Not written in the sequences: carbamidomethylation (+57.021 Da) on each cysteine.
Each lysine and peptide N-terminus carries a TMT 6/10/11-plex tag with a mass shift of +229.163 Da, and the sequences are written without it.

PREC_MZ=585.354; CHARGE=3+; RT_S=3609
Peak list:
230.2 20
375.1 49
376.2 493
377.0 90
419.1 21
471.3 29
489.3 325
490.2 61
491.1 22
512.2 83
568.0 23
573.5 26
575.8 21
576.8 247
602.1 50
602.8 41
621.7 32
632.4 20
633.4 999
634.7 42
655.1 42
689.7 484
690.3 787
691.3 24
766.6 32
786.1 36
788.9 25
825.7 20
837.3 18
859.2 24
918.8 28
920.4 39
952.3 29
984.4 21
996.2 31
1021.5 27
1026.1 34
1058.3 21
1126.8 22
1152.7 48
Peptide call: IIYFADAELLK
Conf.: almost certain, 99%
Lower-ranked matches: n/a
Modified residues: only the fixed ones
Molecular formula: C79[13C]8H138N14[15N]2O21
Monoisotopic mass: 1753.0432 Da
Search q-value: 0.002
Protein's organism: Homo sapiens
Residues the ladder does not order: I1-F4
Labelled peaks: [(376.2, "y1"), (489.3, "y2"), (766.6, "b4"), (837.3, "b5"), (952.3, "b6"), (512.2, "b7(2+)"), (1152.7, "b8"), (576.8, "b8(2+)"), (633.4, "b9(2+)"), (690.3, "b10(2+)"), (471.3, "y2-H2O"), (490.2, "y2 iso1")]

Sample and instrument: Species of origin: Homo sapiens. Experimental condition: material: cell line lysate. The protease here was trypsin. The mass spectrometer used was Orbitrap Fusion, with CID as the fragmentation method. Fragment masses are of low resolution, good to about 0.5 m/z.